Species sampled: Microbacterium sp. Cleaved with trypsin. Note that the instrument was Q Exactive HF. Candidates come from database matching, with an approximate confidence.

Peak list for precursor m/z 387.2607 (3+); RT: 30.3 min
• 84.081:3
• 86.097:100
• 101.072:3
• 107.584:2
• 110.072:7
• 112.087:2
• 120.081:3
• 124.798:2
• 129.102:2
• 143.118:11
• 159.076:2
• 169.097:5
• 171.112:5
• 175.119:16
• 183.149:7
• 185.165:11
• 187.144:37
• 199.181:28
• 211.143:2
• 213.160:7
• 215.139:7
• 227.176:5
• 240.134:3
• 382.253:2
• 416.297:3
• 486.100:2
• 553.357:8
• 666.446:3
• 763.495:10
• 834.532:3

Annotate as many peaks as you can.
y3 +LRK at 416.297 | y4 +H at 553.357 | y5 +L at 666.446 | y6 +P at 763.495 | y6++ at 382.253 | y7 +A at 834.532 | b2 +LL at 227.176 | y1-H2O at 129.102 | a2 at 199.181 | internal VA-CO at 143.118 | internal AP at 169.097 | internal VA at 171.112 | internal PL-CO at 183.149 | internal LV-CO at 185.165 | internal PL at 211.143 | internal LV at 213.160 | immonium K-NH3 at 84.081 | immonium L/I at 86.097 | immonium H at 110.072 | immonium R-NH3 at 112.087

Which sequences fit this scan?
LLVAPLHLRK [high, 99%]

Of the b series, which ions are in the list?
b2.

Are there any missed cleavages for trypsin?
Missed cleavage count: 1; located after R9.

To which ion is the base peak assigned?
m/z 86.097 is due to immonium L/I, that is, the immonium ion of leucine or isoleucine.